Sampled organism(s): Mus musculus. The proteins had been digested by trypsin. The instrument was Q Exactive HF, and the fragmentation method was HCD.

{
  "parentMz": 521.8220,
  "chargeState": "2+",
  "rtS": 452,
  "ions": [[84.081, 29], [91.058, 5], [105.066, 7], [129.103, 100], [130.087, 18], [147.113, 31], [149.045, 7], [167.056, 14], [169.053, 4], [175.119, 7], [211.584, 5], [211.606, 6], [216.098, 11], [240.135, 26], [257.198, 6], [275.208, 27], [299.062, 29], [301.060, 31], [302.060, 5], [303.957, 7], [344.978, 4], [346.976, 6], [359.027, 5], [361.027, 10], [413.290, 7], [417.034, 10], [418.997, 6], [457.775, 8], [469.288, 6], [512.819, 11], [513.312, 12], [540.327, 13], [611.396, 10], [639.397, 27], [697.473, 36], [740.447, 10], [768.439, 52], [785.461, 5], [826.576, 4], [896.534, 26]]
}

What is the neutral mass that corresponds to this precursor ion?
The neutral mass is 1041.629 Da, from (m/z − 1.00728) × 2.

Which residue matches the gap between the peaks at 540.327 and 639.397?
A difference of 99.070 is observed; it matches valine (V), residue mass 99.068.

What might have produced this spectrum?
RIAQAVEKK
Chance of being right: 99%

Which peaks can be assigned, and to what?
m/z 129.103: y1-18
m/z 768.439: b7
m/z 147.113: y1
m/z 84.081: immonium K-17
m/z 639.397: b6
m/z 275.208: y2
m/z 896.534: b8
m/z 130.087: y1-17
m/z 540.327: b5
m/z 513.312: precursor-17^2
m/z 512.819: precursor-18^2
m/z 740.447: a7
m/z 611.396: a6
m/z 257.198: y2-18
m/z 469.288: b4